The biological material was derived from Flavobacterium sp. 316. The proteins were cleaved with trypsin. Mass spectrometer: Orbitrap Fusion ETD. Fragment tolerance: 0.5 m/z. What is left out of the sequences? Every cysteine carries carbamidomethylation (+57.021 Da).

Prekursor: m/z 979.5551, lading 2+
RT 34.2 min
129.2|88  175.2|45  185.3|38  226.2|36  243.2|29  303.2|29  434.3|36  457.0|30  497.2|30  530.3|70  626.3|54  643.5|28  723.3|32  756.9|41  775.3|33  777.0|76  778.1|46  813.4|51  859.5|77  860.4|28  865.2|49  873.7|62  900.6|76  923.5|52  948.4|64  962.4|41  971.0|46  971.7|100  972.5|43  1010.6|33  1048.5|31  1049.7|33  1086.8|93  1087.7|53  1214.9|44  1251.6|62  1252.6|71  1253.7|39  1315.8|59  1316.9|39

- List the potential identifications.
  LVSTNQTKDASGIINIKR
Confidence in the match: near certain

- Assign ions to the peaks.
  y_1 at 175.2, y_2 at 303.2, y_4 at 530.3, y_7 at 813.4, y_8 at 900.6, y_9 at 971.7, y_10 at 1086.8, y_11 at 1214.9, y_16 2+ at 873.7, b_6-NH3 at 626.3, a_2 at 185.3, y_5 or b_6 at 643.5, y_12 or b_13 at 1315.8, precursor-H2O 2+ at 971.0, y_9 13C at 972.5, y_10 13C at 1087.7

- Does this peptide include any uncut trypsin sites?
  Missed after K8 and K17; count 2.

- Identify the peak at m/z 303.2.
  What appears at m/z 303.2 is y_2, namely the last 2 residues (KR), charge 1+.